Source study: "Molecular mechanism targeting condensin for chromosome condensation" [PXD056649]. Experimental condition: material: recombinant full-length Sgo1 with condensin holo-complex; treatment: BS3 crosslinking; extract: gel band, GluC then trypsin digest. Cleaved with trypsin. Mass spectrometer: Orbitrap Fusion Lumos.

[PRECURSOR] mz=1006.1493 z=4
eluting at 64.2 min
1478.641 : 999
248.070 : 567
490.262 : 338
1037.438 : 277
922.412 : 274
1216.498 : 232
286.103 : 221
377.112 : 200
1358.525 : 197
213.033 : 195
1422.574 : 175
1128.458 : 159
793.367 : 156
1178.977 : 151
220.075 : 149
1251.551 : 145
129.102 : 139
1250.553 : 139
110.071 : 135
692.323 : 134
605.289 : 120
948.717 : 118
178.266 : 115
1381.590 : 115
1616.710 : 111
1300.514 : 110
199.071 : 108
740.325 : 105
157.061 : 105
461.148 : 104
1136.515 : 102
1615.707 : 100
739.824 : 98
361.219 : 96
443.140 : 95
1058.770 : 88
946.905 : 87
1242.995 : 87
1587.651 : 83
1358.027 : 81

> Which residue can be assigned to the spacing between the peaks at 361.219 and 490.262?
The gap amounts to 129.043; the matching residue is glutamate (E) at residue mass 129.043.

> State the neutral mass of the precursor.
Evaluating 4 × (m/z − 1.00728) gives 4020.568 Da.

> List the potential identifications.
1. SC[Carbamidomethyl]ETQDESEIKDDETSC[Carbamidomethyl]DNYHPMNVDETSDEVSR: very strong

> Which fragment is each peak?
110.071 (Imm-H) | 220.075 (a(2)) | 248.070 (b(2)) | 361.219 (y(3)) | 377.112 (b(3)) | 461.148 (int DESE) | 490.262 (y(4)) | 605.289 (y(5)) | 692.323 (y(6)) | 739.824 (y(13) 2+) | 740.325 (y(13) 2+ iso1) | 793.367 (y(7)) | 922.412 (y(8)) | 946.905 (y(16) 2+) | 1037.438 (y(9)) | 1136.515 (y(10)) | 1242.995 (y(21) 2+) | 1250.553 (y(11)) | 1251.551 (y(11) iso1) | 1300.514 (y(22) 2+) | 1358.027 (y(23) 2+) | 1358.525 (y(23) 2+ iso1) | 1381.590 (y(12)) | 1422.574 (b(12)) | 1478.641 (y(13)) | 1615.707 (y(14)) | 1616.710 (y(14) iso1)

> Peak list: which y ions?
y3, y4, y5, y6, y7, y8, y9, y10, y11, y12, y13, y14, y16, y21, y22 and y23.

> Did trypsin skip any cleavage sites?
Count: 1. Location: after K11.

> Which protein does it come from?
Structural maintenance of chromosomes protein (SMC4, A7A0Z0), residues 1153 to 1186.

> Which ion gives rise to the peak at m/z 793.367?
What appears at m/z 793.367 is y(7), namely the last 7 residues (TSDEVSR), charge 1+.